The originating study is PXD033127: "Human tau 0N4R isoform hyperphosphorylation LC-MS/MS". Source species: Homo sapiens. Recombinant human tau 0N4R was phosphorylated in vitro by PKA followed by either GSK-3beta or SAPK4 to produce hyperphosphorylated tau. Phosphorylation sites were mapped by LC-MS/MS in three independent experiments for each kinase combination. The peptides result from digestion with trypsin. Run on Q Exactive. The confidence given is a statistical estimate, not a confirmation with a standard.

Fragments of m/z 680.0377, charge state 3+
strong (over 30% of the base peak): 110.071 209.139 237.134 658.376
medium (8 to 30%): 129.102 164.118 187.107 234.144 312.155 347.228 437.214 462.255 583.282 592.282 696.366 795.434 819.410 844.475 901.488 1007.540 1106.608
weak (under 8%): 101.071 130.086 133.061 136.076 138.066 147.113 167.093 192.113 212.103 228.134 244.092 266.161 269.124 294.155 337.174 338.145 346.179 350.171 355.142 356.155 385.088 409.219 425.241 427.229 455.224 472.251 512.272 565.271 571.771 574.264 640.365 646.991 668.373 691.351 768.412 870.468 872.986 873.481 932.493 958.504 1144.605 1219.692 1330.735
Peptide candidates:
- HVPGGGSVQIVYK(cm)PVDLSK (0.75)
- none of these (0.25)
Measured neutral mass: 2037.091 Da
Marked peaks:
101.071 immonium Q
110.071 immonium H
129.102 y(1)-H2O
130.086 y(1)-NH3
136.076 immonium Y
147.113 y(1)
187.107 int. SV
209.139 a(2)
212.103 int. PGG
228.134 int. VQ
234.144 y(2)
237.134 b(2)
269.124 int. PGGG
312.155 int. PVD
337.174 b(8)-H2O^2+
346.179 b(8)^2+
347.228 y(3)
350.171 int. YK(cm)
356.155 int. PGGGS
425.241 int. PVDL
455.224 int. PGGGSV
462.255 y(4)
512.272 int. PVDLS
592.282 b(7)
640.365 y(6)-H2O
658.376 y(6)
691.351 b(8)
819.410 b(9)
844.475 y(7)
901.488 y(17)^2+
932.493 b(10)
1007.540 y(8)
1106.608 y(9)
1219.692 y(10)
1330.735 y(11)-NH3